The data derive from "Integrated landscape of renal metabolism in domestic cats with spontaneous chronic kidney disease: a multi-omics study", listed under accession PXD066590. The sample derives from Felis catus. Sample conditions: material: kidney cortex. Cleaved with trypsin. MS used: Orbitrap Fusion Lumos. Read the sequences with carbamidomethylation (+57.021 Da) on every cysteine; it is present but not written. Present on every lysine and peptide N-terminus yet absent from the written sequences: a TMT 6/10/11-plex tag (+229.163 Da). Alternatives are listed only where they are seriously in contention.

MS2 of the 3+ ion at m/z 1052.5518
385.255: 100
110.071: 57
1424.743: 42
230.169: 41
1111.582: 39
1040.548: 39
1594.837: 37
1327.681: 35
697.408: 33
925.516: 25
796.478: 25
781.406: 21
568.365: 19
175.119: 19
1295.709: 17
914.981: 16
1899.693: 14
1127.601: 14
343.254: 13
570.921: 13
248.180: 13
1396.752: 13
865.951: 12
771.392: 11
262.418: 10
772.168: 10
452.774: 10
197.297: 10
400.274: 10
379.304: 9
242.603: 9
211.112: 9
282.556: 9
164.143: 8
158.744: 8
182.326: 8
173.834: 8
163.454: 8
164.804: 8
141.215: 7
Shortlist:
- IGPAEVEN[Deamidated]ALAEHPAVAESAVVSSPDPIR (0.99)
Mods: deamidation on N8
Precursor mass error: -0.4 ppm
Explained intensity: 77%
From protein: medium-chain acyl-CoA ligase (ACSM1, A0ABI7Z394)
Protein positions: 479-507
Organism: Felis catus
Neutral mass: 3154.634 Da
Order not shown by the fragments: P3-A4, L10-A11, P14-V16, A17-E18, S19-V22, S23-D26, P27-I28
Identified fragments: 385.255 = y3, 110.071 = imm(H), 1424.743 = b12, 230.169 = whole tag, 1111.582 = b9, 1040.548 = b8, 1594.837 = y16, 1327.681 = y13, 697.408 = b5, 925.516 = b7, 796.478 = b6, 781.406 = b13++, 568.365 = b4, 175.119 = y1, 1295.709 = b11, 914.981 = b16++, 1127.601 = y11, 343.254 = b1, 1396.752 = a12, 771.392 = y7, 400.274 = b2